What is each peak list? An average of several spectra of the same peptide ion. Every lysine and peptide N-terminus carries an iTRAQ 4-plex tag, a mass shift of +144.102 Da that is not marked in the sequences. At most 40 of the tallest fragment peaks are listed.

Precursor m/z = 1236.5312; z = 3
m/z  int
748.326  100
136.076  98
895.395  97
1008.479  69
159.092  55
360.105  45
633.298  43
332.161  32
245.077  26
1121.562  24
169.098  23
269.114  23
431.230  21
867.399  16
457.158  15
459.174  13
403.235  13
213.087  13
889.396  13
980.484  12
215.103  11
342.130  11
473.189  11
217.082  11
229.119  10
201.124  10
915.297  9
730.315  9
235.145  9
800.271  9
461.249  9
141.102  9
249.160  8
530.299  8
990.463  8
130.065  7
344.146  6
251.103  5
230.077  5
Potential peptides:
  TGGTGDDFIIDWPDEDNNDDTPAYVVDEDLYS 0.60
Assignments:
136.076 → immonium Y
141.102 → int(PA-CO)
159.092 → immonium W
169.098 → int(PA)
201.124 → int(ID-CO)
213.087 → int(PD)
215.103 → int(VD)
217.082 → int(DT)
229.119 → int(ID)
230.077 → int(DN)
245.077 → int(DE)
251.103 → y2-H2O
269.114 → y2
332.161 → int(PAY)
342.130 → int(PDE)
344.146 → int(VDE)
360.105 → int(DED)
431.230 → int(PAYV)
457.158 → int(PDED)
459.174 → int(VDED)
461.249 → b4
473.189 → int(DEDL)
530.299 → int(PAYVV)
633.298 → b6
730.315 → b7-H2O
748.326 → b7
867.399 → a8
895.395 → b8
980.484 → a9
990.463 → b9-H2O
1008.479 → b9
1121.562 → b10

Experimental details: The sample was sourced from Plasmodium falciparum. Frag. method: HCD.